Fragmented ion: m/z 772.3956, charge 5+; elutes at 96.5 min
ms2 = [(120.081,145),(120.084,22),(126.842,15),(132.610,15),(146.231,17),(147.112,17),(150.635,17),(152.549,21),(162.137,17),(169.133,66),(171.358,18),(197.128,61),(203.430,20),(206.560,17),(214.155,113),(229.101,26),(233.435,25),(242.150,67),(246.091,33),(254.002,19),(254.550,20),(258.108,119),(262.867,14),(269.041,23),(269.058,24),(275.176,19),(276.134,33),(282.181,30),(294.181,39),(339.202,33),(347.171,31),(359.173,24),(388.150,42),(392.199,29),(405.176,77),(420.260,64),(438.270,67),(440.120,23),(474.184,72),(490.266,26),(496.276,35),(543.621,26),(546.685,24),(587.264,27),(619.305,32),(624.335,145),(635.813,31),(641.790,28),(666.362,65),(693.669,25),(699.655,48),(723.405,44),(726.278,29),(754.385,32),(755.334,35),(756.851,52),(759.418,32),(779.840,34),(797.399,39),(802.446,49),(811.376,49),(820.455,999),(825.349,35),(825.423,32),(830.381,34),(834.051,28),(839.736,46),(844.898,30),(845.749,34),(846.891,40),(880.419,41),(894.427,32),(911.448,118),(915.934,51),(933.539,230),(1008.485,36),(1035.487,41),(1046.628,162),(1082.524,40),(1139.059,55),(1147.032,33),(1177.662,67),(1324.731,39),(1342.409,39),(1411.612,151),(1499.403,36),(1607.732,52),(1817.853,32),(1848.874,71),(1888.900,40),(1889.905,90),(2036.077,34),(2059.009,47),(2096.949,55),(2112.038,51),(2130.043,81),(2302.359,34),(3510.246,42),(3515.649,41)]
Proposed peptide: QLPVPMMNIVNGGSHSDAPIAFQEFMILPVGATTFK
Estimated probability: 99%
Modifications: none
Molecular formula: C175H273N43O49S3
Calculated monoisotopic mass: 3856.9354 Da
Explained intensity: 65%
Bond coverage: 20 of 35
Order taken from the database: Q1-L2, P5-M6, I9-A18, P19-I20, Q23-E24, G31-A32
Peak annotations: 120.08 (F immonium), 147.11 (y1), 169.13 (internal PV-CO), 197.13 (internal PV), 214.16 (a2), 229.10 (internal PM), 242.15 (b2), 246.09 (internal MN), 258.11 (internal QE), 276.13 (internal FQ), 282.18 (internal API), 294.18 (y2), 339.20 (b3), 347.17 (internal AFQ), 359.17 (internal MNI), 392.20 (internal FMI), 405.18 (internal FQE), 420.26 (b4-H2O), 438.27 (b4), 474.18 (internal PMMN), 496.28 (y4), 587.26 (internal PMMNI), 624.34 (y6), 666.36 (b6), 723.41 (y7), 797.40 (b7), 802.45 (y8-H2O), 820.46 (y8), 880.42 (b17-H2O++), 894.43 (b8-NH3), 911.45 (b8), 915.93 (b18-H2O++), 933.54 (y9), 1046.63 (y10), 1139.06 (b22++), 1177.66 (y11), 1324.73 (y12), 1848.87 (b18), 2059.01 (b20), 2112.04 (b21-H2O), 2130.04 (b21)

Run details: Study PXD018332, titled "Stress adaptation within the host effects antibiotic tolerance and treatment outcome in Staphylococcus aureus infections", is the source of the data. Taxon: Staphylococcus aureus. The study asks how host-mediated stress (acidic pH, neutrophils, murine abscesses) and antibiotic treatment promote antibiotic-tolerant persisters in Staphylococcus aureus. Proteomics of insoluble protein fractions was used to link protein aggregation with dormancy and regrowth. The sample: extract: insoluble protein fraction, trypsin digest. The peptides come from proteins digested with trypsin. The measurements were made on Q Exactive.